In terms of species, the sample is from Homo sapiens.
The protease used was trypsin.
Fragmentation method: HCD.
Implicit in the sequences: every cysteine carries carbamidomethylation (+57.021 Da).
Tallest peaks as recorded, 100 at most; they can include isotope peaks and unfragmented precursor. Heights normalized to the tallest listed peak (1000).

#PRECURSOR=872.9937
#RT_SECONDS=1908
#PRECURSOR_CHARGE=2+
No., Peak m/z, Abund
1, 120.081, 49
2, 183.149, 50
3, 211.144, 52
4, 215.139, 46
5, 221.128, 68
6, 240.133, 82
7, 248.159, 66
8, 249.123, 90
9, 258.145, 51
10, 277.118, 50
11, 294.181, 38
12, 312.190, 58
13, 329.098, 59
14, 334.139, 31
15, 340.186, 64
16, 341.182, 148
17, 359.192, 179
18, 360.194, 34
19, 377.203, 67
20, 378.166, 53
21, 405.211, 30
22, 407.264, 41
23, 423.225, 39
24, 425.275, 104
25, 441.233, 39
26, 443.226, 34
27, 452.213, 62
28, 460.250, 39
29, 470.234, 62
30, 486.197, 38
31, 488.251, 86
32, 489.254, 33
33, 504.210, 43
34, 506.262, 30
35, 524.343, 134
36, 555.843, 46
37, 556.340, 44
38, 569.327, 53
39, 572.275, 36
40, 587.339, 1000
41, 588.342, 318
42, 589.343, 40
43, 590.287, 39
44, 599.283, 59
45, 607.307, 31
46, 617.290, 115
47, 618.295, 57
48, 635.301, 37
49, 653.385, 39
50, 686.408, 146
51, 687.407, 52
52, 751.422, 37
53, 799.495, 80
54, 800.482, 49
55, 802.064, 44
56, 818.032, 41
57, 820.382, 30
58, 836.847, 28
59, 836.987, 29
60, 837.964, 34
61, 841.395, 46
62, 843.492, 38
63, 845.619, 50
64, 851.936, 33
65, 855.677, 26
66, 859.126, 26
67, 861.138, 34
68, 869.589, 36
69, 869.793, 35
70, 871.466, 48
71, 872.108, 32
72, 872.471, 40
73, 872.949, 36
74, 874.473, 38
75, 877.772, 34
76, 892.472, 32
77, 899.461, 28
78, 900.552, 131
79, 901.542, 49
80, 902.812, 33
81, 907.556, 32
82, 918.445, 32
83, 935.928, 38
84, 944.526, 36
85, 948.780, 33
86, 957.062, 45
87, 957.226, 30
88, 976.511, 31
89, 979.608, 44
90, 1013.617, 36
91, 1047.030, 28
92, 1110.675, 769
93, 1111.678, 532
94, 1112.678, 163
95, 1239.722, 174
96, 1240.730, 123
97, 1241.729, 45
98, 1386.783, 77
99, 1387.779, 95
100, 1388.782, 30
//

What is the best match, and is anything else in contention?
GSLTFEPLTLVPIQ(deam)TK - high, 99%

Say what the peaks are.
[(248.159, "y2"), (377.203, "y3"), (587.339, "y5"), (686.408, "y6"), (799.495, "y7"), (900.552, "y8"), (1013.617, "y9"), (1110.675, "y10"), (555.843, "y10^2+"), (1239.722, "y11"), (1386.783, "y12"), (258.145, "b3"), (359.192, "b4"), (506.262, "b5"), (635.301, "b6"), (569.327, "y5-18"), (240.133, "b3-18"), (341.182, "b4-18"), (488.251, "b5-18"), (617.290, "b6-18"), (607.307, "a6"), (183.149, "int. PL-28"), (211.144, "int. PL"), (215.139, "int. LT"), (221.128, "int. TF-28"), (249.123, "int. TF"), (277.118, "int. FE"), (294.181, "int. PLT-18"), (312.190, "int. PLT"), (340.186, "int. EPL"), (378.166, "int. TFE"), (425.275, "int. PLTL"), (441.233, "int. EPLT"), (524.343, "int. PLTLV"), (120.081, "imm(F)"), (360.194, "b4 M+1"), (489.254, "b5-18 M+1"), (556.340, "y10^2+ M+1"), (588.342, "y5 M+1"), (589.343, "y5 M+2"), (618.295, "b6-18 M+1"), (687.407, "y6 M+1"), (1111.678, "y10 M+1"), (1112.678, "y10 M+2"), (1240.730, "y11 M+1"), (1241.729, "y11 M+2"), (1387.779, "y12 M+1"), (1388.782, "y12 M+2")]